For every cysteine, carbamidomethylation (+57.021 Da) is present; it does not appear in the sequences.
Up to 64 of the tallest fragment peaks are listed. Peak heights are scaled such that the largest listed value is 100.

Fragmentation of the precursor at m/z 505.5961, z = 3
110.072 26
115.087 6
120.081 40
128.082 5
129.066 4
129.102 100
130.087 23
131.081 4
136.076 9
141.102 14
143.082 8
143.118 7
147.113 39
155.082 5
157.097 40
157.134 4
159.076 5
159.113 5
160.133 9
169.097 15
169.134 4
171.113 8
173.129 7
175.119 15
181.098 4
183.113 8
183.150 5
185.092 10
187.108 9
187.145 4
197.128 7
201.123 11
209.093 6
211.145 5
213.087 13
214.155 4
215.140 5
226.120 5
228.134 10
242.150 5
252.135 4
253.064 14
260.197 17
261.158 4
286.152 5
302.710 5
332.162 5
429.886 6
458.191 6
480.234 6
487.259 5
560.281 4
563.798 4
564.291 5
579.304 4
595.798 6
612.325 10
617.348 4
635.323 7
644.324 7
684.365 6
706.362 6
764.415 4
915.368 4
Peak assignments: 129.10 = a2, 157.10 = b2, 120.08 = F immonium, 147.11 = y1, 110.07 = H immonium, 130.09 = y1-NH3, 260.20 = y2, 169.10 = int AP, 141.10 = int AP-CO, 228.13 = b3, 612.33 = y11-CH4SO++, 171.11 = int VA, 143.12 = int VA-CO, 635.32 = y11-H2O++, 644.32 = y11++, 595.80 = y10++, 429.89 = y11+++, 563.80 = y10-CH4SO++, 617.35 = y5, 560.28 = y9++, 187.15 = y3++, 764.42 = y6
Suggested sequence: GVAPAM(+15.99)AHFDELLK
Chance of being right: 99%
PTMs: oxidation on M6
Elemental formula: C68H107N17O20S
Calculated monoisotopic mass: 1513.7599 Da
Error: +4.3 ppm
Matched intensity: 60%
Bond coverage: 9 of 13
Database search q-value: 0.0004
Observed mass: 1513.766 Da
Order not shown by the fragments: G1-V2, M6-H8, D10-E11

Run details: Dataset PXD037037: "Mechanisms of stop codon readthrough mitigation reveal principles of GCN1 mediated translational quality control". The study covers Caenorhabditis elegans and Homo sapiens. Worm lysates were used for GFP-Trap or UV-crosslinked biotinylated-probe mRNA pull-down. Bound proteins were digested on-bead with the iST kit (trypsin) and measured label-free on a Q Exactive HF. Enzyme used for proteolysis: trypsin. Instrument: Q Exactive HF (fragmentation by HCD).